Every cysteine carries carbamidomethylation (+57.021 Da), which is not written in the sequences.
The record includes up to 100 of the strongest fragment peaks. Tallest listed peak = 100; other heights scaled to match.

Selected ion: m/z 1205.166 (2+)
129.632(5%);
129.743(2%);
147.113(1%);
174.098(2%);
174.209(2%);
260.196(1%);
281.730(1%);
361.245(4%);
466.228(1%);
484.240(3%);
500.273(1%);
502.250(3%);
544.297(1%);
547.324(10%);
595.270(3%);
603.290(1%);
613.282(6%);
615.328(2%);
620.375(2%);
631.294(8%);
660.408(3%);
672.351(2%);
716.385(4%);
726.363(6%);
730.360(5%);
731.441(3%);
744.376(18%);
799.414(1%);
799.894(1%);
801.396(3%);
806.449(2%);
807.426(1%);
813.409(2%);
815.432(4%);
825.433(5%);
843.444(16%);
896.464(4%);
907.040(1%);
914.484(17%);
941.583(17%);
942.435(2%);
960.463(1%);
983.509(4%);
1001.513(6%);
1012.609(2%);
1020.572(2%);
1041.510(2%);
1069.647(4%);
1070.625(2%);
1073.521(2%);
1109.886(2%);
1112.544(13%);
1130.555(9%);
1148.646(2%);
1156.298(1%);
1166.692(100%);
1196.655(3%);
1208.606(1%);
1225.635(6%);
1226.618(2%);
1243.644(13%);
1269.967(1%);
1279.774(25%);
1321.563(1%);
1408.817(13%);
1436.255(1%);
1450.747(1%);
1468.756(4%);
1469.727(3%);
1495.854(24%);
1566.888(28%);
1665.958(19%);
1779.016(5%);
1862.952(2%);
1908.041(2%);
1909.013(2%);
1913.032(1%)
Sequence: GLETTEIVASELPGAPIAIWTLK (99%)
Mods: none
Chemical formula: C111H181N25O34
Monoisotopic mass: 2408.3203 Da
Explained intensity: 83%
Bond coverage: 17 of 22
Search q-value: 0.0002
Protein: Pre-mRNA-splicing factor prp12 (prp12, Q9UTT2)
Location: 466-488
Species: Schizosaccharomyces pombe
Precursor neutral mass: 2408.317 Da
Order not shown by the fragments: G1-T5, P16-I17
Peaks accounted for: y11 1166.692, y15 1566.888, y12 1279.774, y14 1495.854, y16 1665.958, b7 744.376, b9 914.484, y8 941.583, b8 843.444, b12 1243.644, b11-H2O 1112.544, y13 1408.817, y4 547.324, b11 1130.555, b6 631.294, b7-H2O 726.363, b12-H2O 1225.635, b10 1001.513, b6-H2O 613.282, b8-H2O 825.433, y10 1069.647, a7 716.385, b15 1468.756, b10-H2O 983.509, b9-H2O 896.464, y3 361.245, y6 731.441, prec-NH3++ 1196.655, y5 660.408, b5-H2O 484.240, b5 502.250, y9 1012.609, b15-H2O 1450.747, y2 260.196, y1 147.113

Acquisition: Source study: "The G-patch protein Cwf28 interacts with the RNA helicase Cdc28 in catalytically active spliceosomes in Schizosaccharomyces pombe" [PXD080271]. The sample was taken from Schizosaccharomyces pombe. Sample details: strain: h- cwf28-TAP::KanMX4; genotype: Cwf28 C-terminally TAP-tagged; material: tandem affinity purification eluate from cells; treatment: bait: Cwf28-TAP; medium: YE + 5S, 32 °C; extract: tandem affinity purification, tryptic digest. The proteins had been digested by trypsin. Note that the data were acquired on LTQ Orbitrap Elite with HCD fragmentation.